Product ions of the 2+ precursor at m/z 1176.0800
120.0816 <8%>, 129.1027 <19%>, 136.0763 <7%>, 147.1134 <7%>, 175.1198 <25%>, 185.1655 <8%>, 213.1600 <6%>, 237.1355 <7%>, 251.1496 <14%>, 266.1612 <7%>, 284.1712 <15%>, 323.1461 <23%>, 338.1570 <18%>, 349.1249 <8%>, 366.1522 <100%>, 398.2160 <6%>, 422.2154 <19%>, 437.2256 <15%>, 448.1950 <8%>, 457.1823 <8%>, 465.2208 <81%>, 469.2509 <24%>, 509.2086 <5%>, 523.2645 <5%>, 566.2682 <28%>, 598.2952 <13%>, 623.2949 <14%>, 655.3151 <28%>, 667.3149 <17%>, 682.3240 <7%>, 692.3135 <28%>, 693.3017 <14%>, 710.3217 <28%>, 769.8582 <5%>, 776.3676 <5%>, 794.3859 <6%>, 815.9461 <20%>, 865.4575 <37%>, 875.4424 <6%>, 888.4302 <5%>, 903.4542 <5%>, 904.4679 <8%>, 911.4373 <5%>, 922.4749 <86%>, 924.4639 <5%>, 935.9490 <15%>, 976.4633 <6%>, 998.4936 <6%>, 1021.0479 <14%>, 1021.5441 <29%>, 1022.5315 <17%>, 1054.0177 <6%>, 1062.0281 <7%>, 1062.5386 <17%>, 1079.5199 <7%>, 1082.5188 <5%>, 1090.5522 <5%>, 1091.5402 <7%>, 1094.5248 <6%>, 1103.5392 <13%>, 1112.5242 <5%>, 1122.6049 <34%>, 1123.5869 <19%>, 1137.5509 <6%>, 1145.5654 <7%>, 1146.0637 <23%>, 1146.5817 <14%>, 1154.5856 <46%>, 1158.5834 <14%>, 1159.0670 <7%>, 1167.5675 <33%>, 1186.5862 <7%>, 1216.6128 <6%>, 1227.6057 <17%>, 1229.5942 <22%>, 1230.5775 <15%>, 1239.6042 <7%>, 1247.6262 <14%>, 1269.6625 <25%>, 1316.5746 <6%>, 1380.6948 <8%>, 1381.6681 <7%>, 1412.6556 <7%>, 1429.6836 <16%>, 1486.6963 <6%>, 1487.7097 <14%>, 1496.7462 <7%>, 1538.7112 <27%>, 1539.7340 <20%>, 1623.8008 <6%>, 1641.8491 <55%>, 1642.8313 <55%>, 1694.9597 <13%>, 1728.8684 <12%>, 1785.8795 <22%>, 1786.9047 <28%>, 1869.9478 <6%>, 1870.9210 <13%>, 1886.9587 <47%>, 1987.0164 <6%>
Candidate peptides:
#1 [Carbamyl]-GQHVTGSPFQFTVGPLGEGGAHK (0.99)
Mods: carbamylation on the N-terminus
Formula: C104H155N31O32
Matched intensity: 57%
Cleavages seen: 16 of 22
Organism: Homo sapiens
Neutral mass: 2350.145 Da
Fragment annotation:
- b3, 366.1522
- y10, 922.4749
- b4, 465.2208
- y16, 1641.8491
- y19, 1886.9587
- y9, 865.4575
- y12, 1122.6049
- parent-NH3²⁺, 1167.5675
- y11, 1021.5441
- y7, 655.3151
- b7, 710.3217
- b7-H2O, 692.3135
- b5, 566.2682
- y13, 1269.6625
- y5, 469.2509
- internal GGAH, 323.1461
- y18, 1785.8795
- y1-H2O, 129.1027
- a3, 338.1570
- y21²⁺ M+1, 1062.5386
- b13, 1429.6836
- a4, 437.2256
- y2, 284.1712
- b7-NH3, 693.3017
- b6, 623.2949
- y6, 598.2952
- y17, 1728.8684
- b3-NH3, 349.1249
- y10-H2O, 904.4679
- imm F, 120.0816
- b4-NH3, 448.1950
- y14-NH3, 1380.6948
- a7, 682.3240
- y1, 147.1134
- y21²⁺, 1062.0281
- y2-H2O, 266.1612
- internal HV, 237.1355
- b13-NH3, 1412.6556
- b14, 1486.6963
- b22-NH3²⁺, 1094.5248
- b10, 1082.5188

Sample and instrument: The material is from Homo sapiens. Protease used: trypsin. The method of fragmentation was HCD.